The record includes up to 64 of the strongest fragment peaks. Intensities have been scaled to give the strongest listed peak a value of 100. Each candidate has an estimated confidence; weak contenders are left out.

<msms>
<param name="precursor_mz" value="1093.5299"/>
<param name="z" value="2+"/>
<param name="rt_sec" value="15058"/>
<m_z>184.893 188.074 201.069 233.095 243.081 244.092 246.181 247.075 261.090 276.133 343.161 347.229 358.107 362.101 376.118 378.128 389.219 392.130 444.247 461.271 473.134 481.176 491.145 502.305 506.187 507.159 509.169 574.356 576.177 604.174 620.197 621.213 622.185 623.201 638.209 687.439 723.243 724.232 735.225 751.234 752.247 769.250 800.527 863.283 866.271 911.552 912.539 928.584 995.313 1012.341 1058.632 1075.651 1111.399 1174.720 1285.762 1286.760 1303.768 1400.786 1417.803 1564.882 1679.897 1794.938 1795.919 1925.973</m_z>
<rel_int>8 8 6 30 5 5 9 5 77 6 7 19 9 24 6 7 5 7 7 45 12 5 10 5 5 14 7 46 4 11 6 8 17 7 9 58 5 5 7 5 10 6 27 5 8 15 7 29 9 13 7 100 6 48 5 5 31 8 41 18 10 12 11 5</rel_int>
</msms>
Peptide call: MEMDDFNEVFQILLNTVK (secure, 99%)
Calculated mass: 2185.0435 Da
Precursor mass error: +0.8 ppm
Bond coverage: 15 of 17
From protein: Protein diaphanous homolog 1 (DIAPH1, O60610)
Organism: Homo sapiens
Residues the ladder does not order: M1-E2, V17-K18
Fragment assignments: 233.095 (a2), 243.081 (b2-H2O), 244.092 (int. NE), 246.181 (y2), 247.075 (int. MD), 261.090 (b2), 276.133 (int. FQ), 343.161 (int. NEV), 347.229 (y3), 358.107 (int. EMD-H2O), 362.101 (int. MDD), 376.118 (int. EMD), 378.128 (int. DDF), 389.219 (int. FQI), 392.130 (b3), 444.247 (y4-NH3), 461.271 (y4), 491.145 (int. EMDD), 502.305 (int. FQIL), 506.187 (int. DFNE), 507.159 (b4), 509.169 (int. MDDF), 574.356 (y5), 604.174 (b5-H2O), 622.185 (b5), 687.439 (y6), 769.250 (b6), 800.527 (y7), 866.271 (b7-NH3), 911.552 (y8-NH3), 928.584 (y8), 995.313 (b8-NH3), 1012.341 (b8), 1058.632 (y9-NH3), 1075.651 (y9), 1111.399 (b9), 1174.720 (y10), 1285.762 (y11-H2O), 1286.760 (y11-H2O 13C), 1303.768 (y11), 1400.786 (y12-NH3), 1417.803 (y12), 1564.882 (y13), 1679.897 (y14), 1794.938 (y15), 1925.973 (y16)

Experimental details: Source organism: Homo sapiens. Sample details: material: high-grade serous ovarian tumour tissue; clinical group: high-grade serous ovarian cancer. Proteins were subjected to digestion with trypsin. The method of fragmentation was HCD.